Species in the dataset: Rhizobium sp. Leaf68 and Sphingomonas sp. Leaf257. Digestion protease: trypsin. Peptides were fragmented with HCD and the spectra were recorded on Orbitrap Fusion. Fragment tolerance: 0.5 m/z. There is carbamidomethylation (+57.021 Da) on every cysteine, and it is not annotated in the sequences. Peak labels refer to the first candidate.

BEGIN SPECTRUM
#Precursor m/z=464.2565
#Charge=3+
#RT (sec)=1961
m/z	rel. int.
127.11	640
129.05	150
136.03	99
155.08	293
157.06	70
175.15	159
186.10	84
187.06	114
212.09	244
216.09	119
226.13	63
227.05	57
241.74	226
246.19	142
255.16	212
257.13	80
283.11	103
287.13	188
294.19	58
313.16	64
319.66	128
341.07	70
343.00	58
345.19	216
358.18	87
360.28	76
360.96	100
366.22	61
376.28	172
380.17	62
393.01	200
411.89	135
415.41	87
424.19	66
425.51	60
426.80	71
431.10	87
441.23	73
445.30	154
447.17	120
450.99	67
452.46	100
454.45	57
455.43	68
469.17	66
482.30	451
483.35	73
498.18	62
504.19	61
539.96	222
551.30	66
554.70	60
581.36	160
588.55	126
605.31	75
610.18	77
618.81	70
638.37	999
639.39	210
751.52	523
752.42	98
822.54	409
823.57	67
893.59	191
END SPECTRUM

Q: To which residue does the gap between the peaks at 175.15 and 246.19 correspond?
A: gap=71.04; residue=alanine (A); residue mass=71.04

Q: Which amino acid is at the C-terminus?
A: Residue: arginine (R).

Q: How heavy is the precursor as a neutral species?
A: 1389.748 Da, which is the difference m/z − 1.00728 multiplied by 3.

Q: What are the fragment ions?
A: 127.11 is a(2)+ | 155.08 is b(2)+ | 157.06 is y(1)-H2O+ | 175.15 is y(1)+ | 212.09 is b(3)+ | 241.74 is y(4)++ | 246.19 is y(2)+ | 255.16 is a(4)+ | 283.11 is b(4)+ | 345.19 is y(3)+ | 366.22 is b(5)-H2O+ | 376.28 is y(7)++ | 411.89 is y(8)++ | 445.30 is y(14)+++ | 447.17 is y(9)++ | 455.43 is b(11)++ | 482.30 is y(4)+ | 483.35 is y(4)+ M+1 | 498.18 is b(6)+ | 551.30 is b(7)-H2O+ | 581.36 is y(5)+ | 618.81 is y(13)++ | 638.37 is y(6)+ | 639.39 is y(6)+ M+1 | 751.52 is y(7)+ | 752.42 is y(7)+ M+1 | 822.54 is y(8)+ | 823.57 is y(8)+ M+1 | 893.59 is y(9)+

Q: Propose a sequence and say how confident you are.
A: GPGATNAAIGVHVAR
P(correct): 99%

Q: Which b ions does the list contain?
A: b2, b3, b4, b6 and b11.

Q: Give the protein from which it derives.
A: Thiamine pyrophosphate-binding protein (N4G62_13000, A0ABU5LSQ9, Sphingomonas sanguinis), residues 76 to 90.